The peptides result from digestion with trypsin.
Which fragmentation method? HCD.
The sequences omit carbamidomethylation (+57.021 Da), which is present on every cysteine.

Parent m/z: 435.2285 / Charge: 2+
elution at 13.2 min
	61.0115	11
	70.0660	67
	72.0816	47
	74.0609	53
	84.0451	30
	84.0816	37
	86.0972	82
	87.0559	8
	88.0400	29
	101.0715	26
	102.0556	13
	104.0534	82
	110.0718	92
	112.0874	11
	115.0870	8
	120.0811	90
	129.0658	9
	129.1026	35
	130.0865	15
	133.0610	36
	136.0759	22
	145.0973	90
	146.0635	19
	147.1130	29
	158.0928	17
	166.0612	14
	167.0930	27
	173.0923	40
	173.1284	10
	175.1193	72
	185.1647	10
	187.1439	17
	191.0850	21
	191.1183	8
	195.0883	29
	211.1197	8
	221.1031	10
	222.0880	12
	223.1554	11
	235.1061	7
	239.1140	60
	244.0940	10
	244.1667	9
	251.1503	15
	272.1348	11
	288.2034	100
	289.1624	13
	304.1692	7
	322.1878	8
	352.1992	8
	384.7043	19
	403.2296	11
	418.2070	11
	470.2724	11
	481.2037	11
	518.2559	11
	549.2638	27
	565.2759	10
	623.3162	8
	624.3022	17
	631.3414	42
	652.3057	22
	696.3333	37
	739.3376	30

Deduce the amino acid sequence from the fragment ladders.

Given a precursor m/z of 435.2285 and a charge of 2+, the neutral mass equals 868.442 Da.

We read the y series from the C-terminus, starting from water plus a proton (19.018):
y1 175.1193: +156.1015 = R
y2 288.2034: +113.0841 = L/I
y3 403.2296: +115.0262 = D
y4 518.2559: +115.0263 = D
y5 631.3414: +113.0855 = L/I
Taking the last y ion from MH+ leaves 238.11 = a mass that would fit H + T

Starting from a proton (1.007), the b series reads from the N-terminus:
b2 239.1140: +238.1067 = a mass that would fit H + T
b3 352.1992: +113.0852 = L/I

These steps get as far as <gap 238.1067>LDDLR, leaving the gaps open. L stands for leucine or isoleucine, which have the same mass.

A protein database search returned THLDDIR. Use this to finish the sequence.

238.1067 = TH (calculated 238.107)
Total: 868.440 Da calculated, 868.442 Da from the precursor.

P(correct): 99%
Interpreted peaks:
74.06 → a1
86.10 → immonium L/I
88.04 → immonium D
110.07 → immonium H
112.09 → immonium R-NH3
158.09 → y1-NH3
175.12 → y1
211.12 → a2
221.10 → b2-H2O
239.11 → b2
288.20 → y2
352.20 → b3
384.70 → y6^2
403.23 → y3
481.20 → int HLDD
518.26 → y4
631.34 → y5